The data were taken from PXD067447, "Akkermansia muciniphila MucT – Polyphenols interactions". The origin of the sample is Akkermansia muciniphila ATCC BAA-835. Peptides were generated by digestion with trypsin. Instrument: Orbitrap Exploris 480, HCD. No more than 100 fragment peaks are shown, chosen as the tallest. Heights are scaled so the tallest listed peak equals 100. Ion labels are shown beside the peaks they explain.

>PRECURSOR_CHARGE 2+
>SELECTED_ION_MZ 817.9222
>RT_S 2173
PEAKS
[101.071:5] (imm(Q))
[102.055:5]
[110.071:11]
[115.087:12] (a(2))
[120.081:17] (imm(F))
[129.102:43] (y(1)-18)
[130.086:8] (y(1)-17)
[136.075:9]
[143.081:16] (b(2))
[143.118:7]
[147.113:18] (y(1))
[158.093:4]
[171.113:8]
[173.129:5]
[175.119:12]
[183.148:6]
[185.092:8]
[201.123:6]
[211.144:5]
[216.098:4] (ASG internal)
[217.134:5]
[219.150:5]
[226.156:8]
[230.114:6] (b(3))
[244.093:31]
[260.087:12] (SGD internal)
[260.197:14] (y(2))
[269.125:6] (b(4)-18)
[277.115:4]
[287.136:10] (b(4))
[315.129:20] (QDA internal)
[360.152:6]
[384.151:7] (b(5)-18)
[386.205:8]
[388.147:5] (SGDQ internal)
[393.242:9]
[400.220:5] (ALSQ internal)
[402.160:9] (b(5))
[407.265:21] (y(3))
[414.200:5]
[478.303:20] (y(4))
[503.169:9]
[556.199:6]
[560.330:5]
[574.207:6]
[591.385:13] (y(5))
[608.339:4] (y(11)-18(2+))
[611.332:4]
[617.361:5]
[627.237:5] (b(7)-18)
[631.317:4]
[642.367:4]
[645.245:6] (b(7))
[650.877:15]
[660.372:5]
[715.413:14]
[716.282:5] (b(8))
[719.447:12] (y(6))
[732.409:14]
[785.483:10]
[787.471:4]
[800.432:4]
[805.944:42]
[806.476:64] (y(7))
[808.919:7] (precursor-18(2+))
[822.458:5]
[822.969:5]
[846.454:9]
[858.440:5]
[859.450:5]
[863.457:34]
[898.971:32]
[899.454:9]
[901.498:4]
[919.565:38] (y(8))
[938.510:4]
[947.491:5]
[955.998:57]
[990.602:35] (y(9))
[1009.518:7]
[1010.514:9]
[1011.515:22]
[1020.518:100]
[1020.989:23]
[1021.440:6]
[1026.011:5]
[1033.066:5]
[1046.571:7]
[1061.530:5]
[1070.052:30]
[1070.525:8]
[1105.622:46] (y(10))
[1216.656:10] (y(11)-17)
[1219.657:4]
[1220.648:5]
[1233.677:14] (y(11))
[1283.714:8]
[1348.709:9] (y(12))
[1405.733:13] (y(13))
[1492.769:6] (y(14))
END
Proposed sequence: AASGDQDALSQLAFIK
Est. probability: 0.99
Monoisotopic mass: 1633.8312 Da
Precursor mass error: -0.8 ppm
Bonds covered: 14 of 15
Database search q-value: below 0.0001
Protein's organism: Akkermansia muciniphila
Precursor neutral mass: 1633.830 Da
Stretches of unproven order: none